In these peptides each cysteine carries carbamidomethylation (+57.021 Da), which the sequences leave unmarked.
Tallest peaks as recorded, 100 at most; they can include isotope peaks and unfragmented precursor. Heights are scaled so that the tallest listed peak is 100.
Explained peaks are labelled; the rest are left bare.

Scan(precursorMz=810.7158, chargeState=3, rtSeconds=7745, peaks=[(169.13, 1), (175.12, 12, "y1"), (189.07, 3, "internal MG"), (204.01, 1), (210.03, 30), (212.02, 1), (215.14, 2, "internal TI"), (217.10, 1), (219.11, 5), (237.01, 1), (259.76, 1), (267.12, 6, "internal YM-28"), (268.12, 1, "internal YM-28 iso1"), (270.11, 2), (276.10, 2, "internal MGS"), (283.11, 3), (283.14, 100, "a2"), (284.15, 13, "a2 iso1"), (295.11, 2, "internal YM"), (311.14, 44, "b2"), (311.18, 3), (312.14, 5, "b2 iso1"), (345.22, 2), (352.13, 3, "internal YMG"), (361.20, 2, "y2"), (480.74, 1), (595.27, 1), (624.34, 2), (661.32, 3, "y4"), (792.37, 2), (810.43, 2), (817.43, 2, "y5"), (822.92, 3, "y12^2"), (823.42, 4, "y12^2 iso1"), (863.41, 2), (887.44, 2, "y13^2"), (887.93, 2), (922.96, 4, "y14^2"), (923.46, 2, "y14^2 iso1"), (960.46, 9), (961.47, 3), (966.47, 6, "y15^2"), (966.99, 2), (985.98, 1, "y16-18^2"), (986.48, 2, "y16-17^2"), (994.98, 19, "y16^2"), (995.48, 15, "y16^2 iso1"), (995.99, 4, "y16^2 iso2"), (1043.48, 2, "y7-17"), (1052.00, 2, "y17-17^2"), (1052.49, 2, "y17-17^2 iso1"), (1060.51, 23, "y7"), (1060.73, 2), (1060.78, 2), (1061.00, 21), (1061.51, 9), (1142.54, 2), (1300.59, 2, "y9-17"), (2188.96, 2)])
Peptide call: FYMGSAETILQENERHYWR (99%)
Molecular formula: C109H156N30O32S
Theoretical neutral mass: 2429.1223 Da
Matched intensity: 72%
Bond coverage: 11 of 18
From protein: Ubiquitin-like domain-containing protein (LtaPh_2522800, A0A640KJV3)
Position in protein: 56-74
Organism: Leishmania tarentolae

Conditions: Organisms in this study: Leishmania tarentolae and Trypanosoma cruzi cruzi. For digestion, trypsin was used. Instrument and fragmentation method: Q Exactive, HCD.